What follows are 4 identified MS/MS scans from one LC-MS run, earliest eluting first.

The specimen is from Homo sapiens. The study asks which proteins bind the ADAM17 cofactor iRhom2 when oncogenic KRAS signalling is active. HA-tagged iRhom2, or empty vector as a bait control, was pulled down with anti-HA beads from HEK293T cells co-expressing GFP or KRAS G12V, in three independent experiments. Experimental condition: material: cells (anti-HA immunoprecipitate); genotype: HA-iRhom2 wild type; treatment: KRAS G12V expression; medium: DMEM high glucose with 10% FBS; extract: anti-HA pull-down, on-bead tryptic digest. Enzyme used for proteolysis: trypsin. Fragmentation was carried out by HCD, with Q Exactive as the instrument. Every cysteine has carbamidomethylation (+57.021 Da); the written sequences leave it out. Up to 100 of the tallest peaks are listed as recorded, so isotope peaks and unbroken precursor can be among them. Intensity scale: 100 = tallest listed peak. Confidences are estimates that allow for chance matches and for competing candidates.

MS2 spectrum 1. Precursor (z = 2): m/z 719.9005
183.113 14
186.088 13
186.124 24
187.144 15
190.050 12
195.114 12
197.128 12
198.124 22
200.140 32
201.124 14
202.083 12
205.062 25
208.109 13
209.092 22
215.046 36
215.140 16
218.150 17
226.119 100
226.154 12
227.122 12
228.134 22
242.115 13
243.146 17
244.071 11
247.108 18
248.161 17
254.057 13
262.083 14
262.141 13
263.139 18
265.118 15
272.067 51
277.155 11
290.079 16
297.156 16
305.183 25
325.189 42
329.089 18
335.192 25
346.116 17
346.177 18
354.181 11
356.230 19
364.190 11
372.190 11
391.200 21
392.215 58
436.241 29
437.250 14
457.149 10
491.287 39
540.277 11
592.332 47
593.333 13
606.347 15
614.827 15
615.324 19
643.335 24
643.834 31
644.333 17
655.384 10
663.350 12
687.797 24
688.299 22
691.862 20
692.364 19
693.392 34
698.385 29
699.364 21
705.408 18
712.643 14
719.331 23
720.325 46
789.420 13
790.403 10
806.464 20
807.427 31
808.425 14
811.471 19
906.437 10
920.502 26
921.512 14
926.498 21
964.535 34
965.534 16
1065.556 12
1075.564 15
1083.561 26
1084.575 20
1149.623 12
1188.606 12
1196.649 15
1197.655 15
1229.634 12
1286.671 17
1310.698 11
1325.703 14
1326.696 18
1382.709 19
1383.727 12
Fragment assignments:
  248.161 y2+ +TK
  335.192 y3+ +S
  436.241 y4+ +T
  606.347 y6+ +GL
  693.392 y7+ +S
  807.427 y8+ +N
  920.502 y9+ +L
  1083.561 y10+ +Y
  1196.649 y11+ +I
  1310.698 y12+ +N
  243.146 b2+ +KN
  356.230 b3+ +I
  789.420 y8-H2O+
  790.403 y8-NH3+
  1065.556 y10-H2O+
  226.119 b2-NH3+
  372.190 int LNSG
  391.200 int NIY
  227.122 b2-NH3+ isotope
  808.425 y8+ isotope
  921.512 y9+ isotope
  1197.655 y11+ isotope
Plausible peptides:
#1 KNIYLNSGLTSTK, confident

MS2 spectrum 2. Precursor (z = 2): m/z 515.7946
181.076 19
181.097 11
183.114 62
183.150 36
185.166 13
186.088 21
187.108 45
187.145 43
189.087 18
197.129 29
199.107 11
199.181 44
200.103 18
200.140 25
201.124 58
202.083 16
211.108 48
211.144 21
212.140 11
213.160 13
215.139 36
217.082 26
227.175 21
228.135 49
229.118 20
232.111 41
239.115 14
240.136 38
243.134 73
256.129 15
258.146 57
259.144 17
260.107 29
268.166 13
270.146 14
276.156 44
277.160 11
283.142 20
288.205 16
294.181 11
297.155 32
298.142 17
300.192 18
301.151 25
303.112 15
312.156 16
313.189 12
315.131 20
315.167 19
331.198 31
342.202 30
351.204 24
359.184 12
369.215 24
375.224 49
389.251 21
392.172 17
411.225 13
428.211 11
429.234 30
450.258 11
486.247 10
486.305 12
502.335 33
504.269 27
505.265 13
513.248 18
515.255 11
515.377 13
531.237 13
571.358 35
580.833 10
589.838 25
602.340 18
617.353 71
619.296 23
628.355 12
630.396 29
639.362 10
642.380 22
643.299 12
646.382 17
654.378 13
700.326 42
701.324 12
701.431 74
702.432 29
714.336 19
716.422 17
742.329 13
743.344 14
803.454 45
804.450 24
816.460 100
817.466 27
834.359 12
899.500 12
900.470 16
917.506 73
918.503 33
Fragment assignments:
  276.156 y2+ +EK
  375.224 y3+ +V
  504.269 y4+ +E
  617.353 y5+ +L
  716.422 y6+ +V
  803.454 y7+ +S
  228.135 b2+ +LN
  315.167 b3+ +S
  258.146 y2-H2O+
  900.470 y8-NH3+
  211.108 b2-NH3+
  297.155 b3-H2O+
  298.142 b3-NH3+
  200.140 a2+
  283.142 int NSV-H2O
  300.192 int SVL
  301.151 int NSV
  342.202 int VLE
  429.234 int SVLE
  277.160 y2+ isotope
Plausible peptides:
#1 LNSVLEVEK, confident

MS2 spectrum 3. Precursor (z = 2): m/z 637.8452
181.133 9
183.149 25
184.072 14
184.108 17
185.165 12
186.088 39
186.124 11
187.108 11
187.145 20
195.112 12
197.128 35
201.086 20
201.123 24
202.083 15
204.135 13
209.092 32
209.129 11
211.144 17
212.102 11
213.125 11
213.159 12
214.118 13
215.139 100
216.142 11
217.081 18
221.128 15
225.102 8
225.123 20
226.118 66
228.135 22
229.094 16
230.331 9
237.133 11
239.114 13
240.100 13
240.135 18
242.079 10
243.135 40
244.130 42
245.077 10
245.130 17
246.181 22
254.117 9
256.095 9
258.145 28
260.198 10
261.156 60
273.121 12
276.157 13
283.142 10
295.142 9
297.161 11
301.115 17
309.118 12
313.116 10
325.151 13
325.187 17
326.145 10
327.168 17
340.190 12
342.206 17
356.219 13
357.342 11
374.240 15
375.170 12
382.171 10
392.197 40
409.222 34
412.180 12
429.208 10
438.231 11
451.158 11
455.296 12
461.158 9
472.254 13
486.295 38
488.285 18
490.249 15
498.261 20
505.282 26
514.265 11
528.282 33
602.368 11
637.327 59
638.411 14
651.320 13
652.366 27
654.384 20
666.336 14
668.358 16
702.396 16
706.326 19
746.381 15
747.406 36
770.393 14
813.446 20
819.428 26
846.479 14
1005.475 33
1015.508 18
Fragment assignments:
  261.156 y2+ +NK
  392.197 y3+ +M
  505.282 y4+ +L
  747.406 y6+ +LE
  846.479 y7+ +V
  186.088 b2+ +NA
  301.115 b3+ +D
  429.208 b4+ +K
  528.282 b5+ +V
  244.130 y2-NH3+
  375.170 y3-NH3+
  412.180 b4-NH3+
  273.121 a3+
Plausible peptides:
#1 NADKVLELMNK, confident

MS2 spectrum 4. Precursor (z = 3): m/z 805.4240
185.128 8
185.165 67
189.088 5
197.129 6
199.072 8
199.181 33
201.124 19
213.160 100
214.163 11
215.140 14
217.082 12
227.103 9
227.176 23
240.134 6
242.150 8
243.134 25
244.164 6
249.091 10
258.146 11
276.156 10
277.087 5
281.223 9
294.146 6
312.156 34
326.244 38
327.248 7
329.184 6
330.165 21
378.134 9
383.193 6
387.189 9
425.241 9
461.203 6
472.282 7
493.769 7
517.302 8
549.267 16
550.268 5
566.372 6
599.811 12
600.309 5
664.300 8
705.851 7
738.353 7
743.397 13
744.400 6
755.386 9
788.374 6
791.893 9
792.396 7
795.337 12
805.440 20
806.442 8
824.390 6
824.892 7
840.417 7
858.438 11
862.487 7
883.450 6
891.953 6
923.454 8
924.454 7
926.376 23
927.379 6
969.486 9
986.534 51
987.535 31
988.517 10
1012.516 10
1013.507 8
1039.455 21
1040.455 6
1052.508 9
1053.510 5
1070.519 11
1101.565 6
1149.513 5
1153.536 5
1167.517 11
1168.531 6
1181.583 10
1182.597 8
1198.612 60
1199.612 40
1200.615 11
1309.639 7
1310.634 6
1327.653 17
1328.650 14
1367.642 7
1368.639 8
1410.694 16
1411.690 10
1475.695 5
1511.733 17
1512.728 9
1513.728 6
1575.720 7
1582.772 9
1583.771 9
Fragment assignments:
  276.156 y2+ +EK
  517.302 y4+ +LQ
  743.397 y6+ +PE
  986.534 y8+ +SR
  493.769 y8++
  1101.565 y9+ +D
  1198.612 y10+ +P
  599.811 y10++
  1327.653 y11+ +E
  1575.720 y13+ +TM(+15.99)
  788.374 y13++
  213.160 b2+ +VL
  326.244 b3+ +L
  258.146 y2-H2O+
  387.189 y3-NH3+
  1181.583 y10-NH3+
  1309.639 y11-H2O+
  1410.694 y12-CH4SO+
  1511.733 y13-CH4SO+
  1582.772 y14-CH4SO+
  185.165 a2+
  185.128 int LA
  189.088 int ES-CO
  199.072 int ES-H2O
  199.181 int LL-CO
  201.124 int SL
  215.140 int IE-CO
  217.082 int ES
  227.103 int EP
  227.176 int LL
  242.150 int LQ
  243.134 int IE
  249.091 int TM(+15.99)
  277.087 int M(+15.99)E
  312.156 int IES-H2O
  330.165 int IES
  378.134 int TM(+15.99)E
  214.163 b2+ isotope
  327.248 b3+ isotope
  600.309 y10++ isotope
  744.400 y6+ isotope
  987.535 y8+ isotope
  1199.612 y10+ isotope
  1200.615 y10+ 2nd isotope
  1310.634 y11-H2O+ isotope
  1328.650 y11+ isotope
  1411.690 y12-CH4SO+ isotope
  1512.728 y13-CH4SO+ isotope
  1513.728 y13-CH4SO+ 2nd isotope
  1583.771 y14-CH4SO+ isotope
Plausible peptides:
#1 VLLIESLATM(+15.99)EPDSRPELQEK, confident